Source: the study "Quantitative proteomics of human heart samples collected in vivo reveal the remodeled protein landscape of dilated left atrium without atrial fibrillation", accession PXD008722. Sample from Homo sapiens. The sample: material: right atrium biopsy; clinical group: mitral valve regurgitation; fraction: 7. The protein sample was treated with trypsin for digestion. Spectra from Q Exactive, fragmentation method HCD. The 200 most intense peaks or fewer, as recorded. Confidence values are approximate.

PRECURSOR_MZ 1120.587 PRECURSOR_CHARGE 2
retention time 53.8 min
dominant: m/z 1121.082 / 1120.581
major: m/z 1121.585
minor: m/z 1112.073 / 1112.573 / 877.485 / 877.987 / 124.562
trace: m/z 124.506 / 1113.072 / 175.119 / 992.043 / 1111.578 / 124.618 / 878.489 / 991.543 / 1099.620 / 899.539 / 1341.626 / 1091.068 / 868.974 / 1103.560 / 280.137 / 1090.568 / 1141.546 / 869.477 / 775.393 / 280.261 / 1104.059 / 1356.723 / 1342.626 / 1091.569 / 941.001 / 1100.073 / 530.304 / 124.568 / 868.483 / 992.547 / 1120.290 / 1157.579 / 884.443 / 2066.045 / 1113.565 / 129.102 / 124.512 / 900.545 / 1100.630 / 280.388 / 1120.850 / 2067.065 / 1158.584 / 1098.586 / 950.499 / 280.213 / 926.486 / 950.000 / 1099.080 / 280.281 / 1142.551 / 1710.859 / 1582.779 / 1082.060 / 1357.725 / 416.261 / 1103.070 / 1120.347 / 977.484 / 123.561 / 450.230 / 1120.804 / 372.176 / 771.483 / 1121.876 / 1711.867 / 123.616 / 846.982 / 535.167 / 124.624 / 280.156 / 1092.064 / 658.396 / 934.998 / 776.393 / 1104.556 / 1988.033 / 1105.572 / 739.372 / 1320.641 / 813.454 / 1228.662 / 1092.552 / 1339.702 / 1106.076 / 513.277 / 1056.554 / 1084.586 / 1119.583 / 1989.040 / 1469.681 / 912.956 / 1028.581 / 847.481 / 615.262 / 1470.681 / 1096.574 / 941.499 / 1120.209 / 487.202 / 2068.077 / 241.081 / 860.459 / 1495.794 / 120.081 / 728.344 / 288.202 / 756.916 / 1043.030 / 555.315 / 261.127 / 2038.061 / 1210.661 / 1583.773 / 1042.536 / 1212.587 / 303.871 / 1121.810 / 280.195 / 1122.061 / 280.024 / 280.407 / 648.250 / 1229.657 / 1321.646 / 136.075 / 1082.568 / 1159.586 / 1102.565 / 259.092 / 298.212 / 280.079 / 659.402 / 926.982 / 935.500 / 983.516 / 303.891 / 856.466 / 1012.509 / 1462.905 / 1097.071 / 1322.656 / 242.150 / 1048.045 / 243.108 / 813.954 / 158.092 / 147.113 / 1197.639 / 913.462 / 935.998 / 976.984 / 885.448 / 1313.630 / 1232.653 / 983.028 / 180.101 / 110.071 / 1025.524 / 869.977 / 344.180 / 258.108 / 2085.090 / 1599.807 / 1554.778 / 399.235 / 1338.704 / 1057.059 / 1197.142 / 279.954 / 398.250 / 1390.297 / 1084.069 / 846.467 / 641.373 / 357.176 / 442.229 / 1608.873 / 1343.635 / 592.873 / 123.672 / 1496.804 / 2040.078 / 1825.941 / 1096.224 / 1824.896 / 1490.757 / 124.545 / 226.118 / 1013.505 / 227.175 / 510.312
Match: [+42.0106]-SELDQLRQEAEQLKNQIR 99%
Modified residues: acetylation on the N-terminus; Share of listed intensity explained: 89%; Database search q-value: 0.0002; Protein: Guanine nucleotide-binding protein G(I)/G(S)/G(T) subunit beta-1 (GNB1, P62873); Precursor neutral mass: 2239.159 Da; Residues the ladder does not order: S1-E2
Assignments:
y1-NH3: 158.092
y1: 175.119
b2-H2O: 241.081
int(QL): 242.150
int(NQ): 243.108
int(QE): 258.108
b2: 259.092
y2: 288.202
a3: 344.180
int(LDQ): 357.176
b3: 372.176
y3-H2O: 398.250
y3-NH3: 399.235
y3: 416.261
int(AEQL): 442.229
b4: 487.202
y4-NH3: 513.277
y4: 530.304
b5: 615.262
y5-NH3: 641.373
y5: 658.396
y5 isotope: 659.402
b6: 728.344
y12++: 756.916
y6: 771.483
y13++: 813.454
y13++ isotope: 813.954
y14-H2O++: 868.483
y14-NH3++: 868.974
y14-NH3++ isotope: 869.477
y14-NH3++ 2nd isotope: 869.977
y14++: 877.485
y14++ isotope: 877.987
y14++ 2nd isotope: 878.489
b7: 884.443
b7 isotope: 885.448
y7: 899.539
y7 isotope: 900.545
b15++: 912.956
b15++ isotope: 913.462
y15-NH3++: 926.486
y15-NH3++ isotope: 926.982
y15++: 934.998
y15++ isotope: 935.500
y15++ 2nd isotope: 935.998
b16++: 976.984
y16-NH3++: 983.028
y16++: 991.543
y16++ isotope: 992.043
y16++ 2nd isotope: 992.547
b8: 1012.509
b8 isotope: 1013.505
y8: 1028.581
y9: 1099.620
y9 isotope: 1100.630
prec-H2O++: 1111.578
prec-NH3++: 1112.073
prec-NH3++ isotope: 1112.573
prec-NH3++ 2nd isotope: 1113.072
prec-NH3++ 3rd isotope: 1113.565
prec++: 1120.581
prec++ isotope: 1121.082
prec++ 2nd isotope: 1121.585
b9: 1141.546
b9 isotope: 1142.551
y10-H2O: 1210.661
b10: 1212.587
y10: 1228.662
y10 isotope: 1229.657
a11: 1313.630
y11-H2O: 1338.704
y11-NH3: 1339.702
b11: 1341.626
b11 isotope: 1342.626
b11 2nd isotope: 1343.635
y11: 1356.723
y11 isotope: 1357.725
b12: 1469.681
b12 isotope: 1470.681
y12-NH3: 1495.794
y12-NH3 isotope: 1496.804
a13: 1554.778
b13: 1582.779
b13 isotope: 1583.773
y13-NH3: 1608.873
b14: 1710.859
b14 isotope: 1711.867
b15: 1824.896
a17: 2038.061
b17: 2066.045
b17 isotope: 2067.065
b17 2nd isotope: 2068.077